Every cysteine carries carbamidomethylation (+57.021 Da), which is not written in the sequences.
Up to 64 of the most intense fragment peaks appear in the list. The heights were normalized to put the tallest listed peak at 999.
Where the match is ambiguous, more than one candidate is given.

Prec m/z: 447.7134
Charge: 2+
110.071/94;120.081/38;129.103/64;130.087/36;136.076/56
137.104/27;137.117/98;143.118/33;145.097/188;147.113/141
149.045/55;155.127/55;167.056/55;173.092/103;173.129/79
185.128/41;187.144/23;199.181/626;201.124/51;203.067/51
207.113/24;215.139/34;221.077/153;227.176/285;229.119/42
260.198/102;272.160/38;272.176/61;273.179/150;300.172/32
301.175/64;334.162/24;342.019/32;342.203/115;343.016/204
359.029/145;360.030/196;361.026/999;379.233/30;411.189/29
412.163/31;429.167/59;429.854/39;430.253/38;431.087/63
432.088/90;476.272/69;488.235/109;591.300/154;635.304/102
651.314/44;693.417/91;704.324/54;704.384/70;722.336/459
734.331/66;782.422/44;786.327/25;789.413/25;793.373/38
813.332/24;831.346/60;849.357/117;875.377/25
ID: TASFSESR(+10.01)
How sure: 0.99
PTMs: a heavy SILAC label on R8
Share of listed intensity explained: 18%
Cleavages seen: 6 of 7
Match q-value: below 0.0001
From protein: ATP-citrate synthase (ACLY, P53396)
Organism: Homo sapiens
Order not fixed by the main ion series: S5-E6
Ions assigned: 185.128: y(1), 272.160: y(2), 488.235: y(4), 635.304: y(5), 722.336: y(6), 793.373: y(7), 173.092: b(2), 704.324: y(6)-H2O, 145.097: a(2), 120.081: immonium F

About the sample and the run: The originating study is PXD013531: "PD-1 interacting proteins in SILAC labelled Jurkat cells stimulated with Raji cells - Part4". Sample source (organism): Homo sapiens. The study identifies proteins that interact with PD-1 in Jurkat T cells expressing Twin-Strep-tagged PD-1 after contact with SILAC heavy-labelled Raji B cells, expressing or lacking PD-L1, that present the superantigen SEE. Cells were analysed before stimulation and after 2 min of stimulation, in three independent replicates. Sample conditions: strain: Jurkat T cells with heavy-labelled Raji B cells; material: PD-1-OST affinity-purified complexes from cell lysate; extract: Strep-Tactin affinity purification. Digest: trypsin. Acquisition instrument: Orbitrap Fusion Lumos. These are deconvoluted peaks, so an ion of higher charge, the precursor included, can appear at its 1+ m/z.